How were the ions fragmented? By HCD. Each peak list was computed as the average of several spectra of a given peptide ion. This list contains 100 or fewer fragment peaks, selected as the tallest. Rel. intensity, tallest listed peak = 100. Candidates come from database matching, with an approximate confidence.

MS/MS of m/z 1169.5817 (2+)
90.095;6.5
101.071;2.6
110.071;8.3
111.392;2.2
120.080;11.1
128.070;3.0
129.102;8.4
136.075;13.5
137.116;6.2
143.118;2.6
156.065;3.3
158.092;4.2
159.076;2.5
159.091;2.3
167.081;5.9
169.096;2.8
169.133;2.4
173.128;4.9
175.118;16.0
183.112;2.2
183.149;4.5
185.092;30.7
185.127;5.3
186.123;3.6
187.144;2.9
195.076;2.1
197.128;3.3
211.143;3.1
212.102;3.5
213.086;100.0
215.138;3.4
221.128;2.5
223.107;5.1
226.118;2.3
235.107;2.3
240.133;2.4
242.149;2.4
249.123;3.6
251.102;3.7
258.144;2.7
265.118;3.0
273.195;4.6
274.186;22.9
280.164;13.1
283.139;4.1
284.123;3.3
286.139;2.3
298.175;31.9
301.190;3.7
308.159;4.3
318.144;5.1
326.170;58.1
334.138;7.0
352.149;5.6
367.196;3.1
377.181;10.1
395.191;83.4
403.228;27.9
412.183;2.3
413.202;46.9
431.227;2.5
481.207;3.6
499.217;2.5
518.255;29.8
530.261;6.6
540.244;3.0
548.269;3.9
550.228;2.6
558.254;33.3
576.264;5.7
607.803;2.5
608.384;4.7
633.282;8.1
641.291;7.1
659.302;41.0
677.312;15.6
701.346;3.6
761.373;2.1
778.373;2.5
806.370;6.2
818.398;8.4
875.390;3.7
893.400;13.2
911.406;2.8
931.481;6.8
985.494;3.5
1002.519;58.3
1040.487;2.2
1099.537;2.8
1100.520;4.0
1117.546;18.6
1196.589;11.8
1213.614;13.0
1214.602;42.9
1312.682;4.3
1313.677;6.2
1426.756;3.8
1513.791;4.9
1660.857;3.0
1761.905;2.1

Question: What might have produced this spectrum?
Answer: DGISYT[Acetyl]FSIVPNALGKDDEVR 0.99

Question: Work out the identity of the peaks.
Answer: 175.118 y1; 274.186 y2; 403.228 y3; 518.255 y4; 633.282 y5; 761.373 y6; 818.398 y7; 931.481 y8; 1002.519 y9; 1213.614 y11; 1312.682 y12; 286.139 b3; 158.092 y1-NH3; 985.494 y9-NH3; 1099.537 y10-NH3; 1196.589 y11-NH3; 258.144 a3; 242.149 int(ALG); 283.139 int(PNA); 120.080 immonium F; 136.075 immonium Y; 1313.677 y12+i

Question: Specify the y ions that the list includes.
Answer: y1, y2, y3, y4, y5, y6, y7, y8, y9, y11 and y12.

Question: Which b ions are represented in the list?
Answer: b3.

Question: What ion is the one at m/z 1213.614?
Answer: mz=1213.614; ion=y11; description=the last 11 residues (PNALGKDDEVR), charge 1+